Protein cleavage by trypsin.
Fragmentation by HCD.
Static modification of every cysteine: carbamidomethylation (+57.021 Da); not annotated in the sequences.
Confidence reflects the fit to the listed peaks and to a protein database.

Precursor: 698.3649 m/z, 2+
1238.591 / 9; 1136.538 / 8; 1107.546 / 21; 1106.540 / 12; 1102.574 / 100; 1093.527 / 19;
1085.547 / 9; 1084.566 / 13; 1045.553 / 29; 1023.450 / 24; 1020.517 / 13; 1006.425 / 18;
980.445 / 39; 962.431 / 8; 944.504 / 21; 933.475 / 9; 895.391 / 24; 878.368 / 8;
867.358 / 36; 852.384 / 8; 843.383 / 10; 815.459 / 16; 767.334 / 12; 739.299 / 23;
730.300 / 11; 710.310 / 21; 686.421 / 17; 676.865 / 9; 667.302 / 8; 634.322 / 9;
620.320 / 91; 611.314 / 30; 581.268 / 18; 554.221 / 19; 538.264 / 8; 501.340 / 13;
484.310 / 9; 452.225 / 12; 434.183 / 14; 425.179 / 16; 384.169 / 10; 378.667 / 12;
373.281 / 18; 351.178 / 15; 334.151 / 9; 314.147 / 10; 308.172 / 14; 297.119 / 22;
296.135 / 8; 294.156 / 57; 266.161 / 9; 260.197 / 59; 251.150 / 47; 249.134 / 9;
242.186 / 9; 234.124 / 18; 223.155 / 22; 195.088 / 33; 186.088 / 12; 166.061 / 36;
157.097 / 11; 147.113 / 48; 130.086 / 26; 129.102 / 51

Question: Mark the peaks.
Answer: 147.113: y1, 260.197: y2, 373.281: y3, 501.340: y4, 686.421: y6, 815.459: y7, 944.504: y8, 1045.553: y9, 1102.574: y10, 620.320: y11++, 157.097: b1, 294.156: b2, 351.178: b3, 452.225: b4, 581.268: b5, 710.310: b6, 767.334: b7, 384.169: b7++, 895.391: b8, 1023.450: b9, 1136.538: b10, 130.086: y1-NH3, 242.186: y2-H2O, 484.310: y4-NH3, 1084.566: y10-H2O, 1085.547: y10-NH3, 611.314: y11-H2O++, 878.368: b8-NH3, 1006.425: b9-NH3, 129.102: a1, 266.161: a2, 186.088: internal-GQ, 195.088: internal-HG, 296.135: internal-HGT, 314.147: internal-GQQ, 425.179: internal-HGTE

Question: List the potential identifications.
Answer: (+43.01)-IHGTEEGQQILK
Estimated probability: 0.99

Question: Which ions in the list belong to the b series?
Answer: b1, b2, b3, b4, b5, b6, b7, b8, b9 and b10.

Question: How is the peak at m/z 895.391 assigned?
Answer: The ion b8 gives the peak at m/z 895.391; it corresponds to the first 8 residues (IHGTEEGQ), charge 1+.

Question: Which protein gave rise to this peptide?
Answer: Nuclear mitotic apparatus protein 1 (NUMA1, Q14980), residues 43 to 54.